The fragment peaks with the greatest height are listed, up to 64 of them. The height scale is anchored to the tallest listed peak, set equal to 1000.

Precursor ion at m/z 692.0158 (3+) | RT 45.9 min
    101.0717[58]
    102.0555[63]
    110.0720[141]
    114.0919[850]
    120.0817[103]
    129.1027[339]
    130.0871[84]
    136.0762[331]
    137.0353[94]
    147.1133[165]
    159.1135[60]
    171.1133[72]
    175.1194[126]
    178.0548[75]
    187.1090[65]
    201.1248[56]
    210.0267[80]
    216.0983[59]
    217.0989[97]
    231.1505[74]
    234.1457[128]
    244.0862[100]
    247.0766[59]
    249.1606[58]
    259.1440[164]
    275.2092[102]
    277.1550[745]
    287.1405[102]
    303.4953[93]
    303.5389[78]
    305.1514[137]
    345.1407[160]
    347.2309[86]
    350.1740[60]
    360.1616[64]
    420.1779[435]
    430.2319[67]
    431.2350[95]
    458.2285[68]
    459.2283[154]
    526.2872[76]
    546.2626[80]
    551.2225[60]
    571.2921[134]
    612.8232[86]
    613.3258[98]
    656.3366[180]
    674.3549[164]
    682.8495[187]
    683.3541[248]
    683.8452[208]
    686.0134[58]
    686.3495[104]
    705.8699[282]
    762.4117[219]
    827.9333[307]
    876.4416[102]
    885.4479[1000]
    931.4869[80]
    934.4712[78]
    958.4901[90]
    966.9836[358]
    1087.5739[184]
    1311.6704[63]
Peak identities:
* 147.1133 = y1
* 275.2092 = y2
* 931.4869 = y8
* 1087.5739 = y10
* 612.8232 = y11++
* 1311.6704 = y12
* 656.3366 = y12++
* 705.8699 = y13++
* 762.4117 = y14++
* 827.9333 = y15++
* 885.4479 = y16++
* 966.9836 = y17++
* 305.1514 = b2
* 420.1779 = b3
* 551.2225 = b4
* 129.1027 = y1-H2O
* 130.0871 = y1-NH3
* 876.4416 = y16-H2O++
* 287.1405 = b2-H2O
* 114.0919 = a1
* 277.1550 = a2
* 686.0134 = prec-H2O+++
* 686.3495 = prec-NH3+++
* 159.1135 = int VS-CO
* 187.1090 = int VS
* 247.0766 = int DM
* 360.1616 = int DMI
* 431.2350 = int MIVS
* 459.2283 = int DMIV
* 101.0717 = imm(Q)
* 102.0555 = imm(E)
* 110.0720 = imm(H)
* 136.0762 = imm(Y)
* 613.3258 = y11++ iso1
Ranking: {"(+42.01)-VYDMIVSHGVEEQNGVKK": 0.65}
Precursor neutral mass: 2073.026 Da

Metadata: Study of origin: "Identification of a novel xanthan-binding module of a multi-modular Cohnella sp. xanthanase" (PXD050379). Sample origin: Cohnella sp. The sample: strain: 56 VKM B-36720; genome: JAZDQE000000000; material: culture supernatant (secretome); extract: in-gel tryptic digest. The sample was digested using trypsin. For these measurements the instrument was Q Exactive HF and fragmentation was done by HCD.